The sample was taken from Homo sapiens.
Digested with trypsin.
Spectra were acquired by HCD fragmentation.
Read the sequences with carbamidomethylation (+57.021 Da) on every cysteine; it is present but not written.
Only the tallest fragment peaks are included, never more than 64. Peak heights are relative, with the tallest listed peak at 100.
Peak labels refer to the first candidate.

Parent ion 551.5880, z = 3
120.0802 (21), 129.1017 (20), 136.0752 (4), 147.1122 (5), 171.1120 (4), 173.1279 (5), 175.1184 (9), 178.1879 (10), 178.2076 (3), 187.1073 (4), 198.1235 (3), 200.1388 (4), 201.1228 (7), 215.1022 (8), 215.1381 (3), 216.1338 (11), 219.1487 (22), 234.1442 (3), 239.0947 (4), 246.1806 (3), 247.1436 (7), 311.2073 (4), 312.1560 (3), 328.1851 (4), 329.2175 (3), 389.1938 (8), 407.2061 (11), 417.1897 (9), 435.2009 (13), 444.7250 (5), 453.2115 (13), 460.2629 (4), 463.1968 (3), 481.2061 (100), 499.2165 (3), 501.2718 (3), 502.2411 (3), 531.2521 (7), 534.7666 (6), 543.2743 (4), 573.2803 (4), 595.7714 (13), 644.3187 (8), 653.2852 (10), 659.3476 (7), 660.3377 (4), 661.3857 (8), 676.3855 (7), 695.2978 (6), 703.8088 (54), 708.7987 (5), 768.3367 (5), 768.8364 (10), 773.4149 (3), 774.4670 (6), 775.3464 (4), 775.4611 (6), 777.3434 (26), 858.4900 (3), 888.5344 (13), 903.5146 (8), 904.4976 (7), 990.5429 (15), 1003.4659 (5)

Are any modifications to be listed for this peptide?
No modification to report.

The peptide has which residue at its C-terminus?
Arginine, written R.

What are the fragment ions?
120.0802 = imm(F), 175.1184 = y1+, 219.1487 = a2+, 247.1436 = b2+, 460.2629 = y3+, 531.2521 = y8++, 595.7714 = y9++, 653.2852 = y10++, 695.2978 = y11-NH3++, 703.8088 = y11++, 768.3367 = y12-H2O++, 768.8364 = y12-NH3++, 777.3434 = y12++

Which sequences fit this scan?
#1 VFTDEMAHFDRER, probability 0.99

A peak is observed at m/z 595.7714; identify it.
At m/z 595.7714: y9++, corresponding to the last 9 residues (EMAHFDRER), charge 2+.

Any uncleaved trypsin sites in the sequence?
Cleavage did not occur after R11; the total is 1.

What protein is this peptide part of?
Catalase (CAT, P04040), residues 56 to 68; the same sequence is also encoded elsewhere (other genes: 1).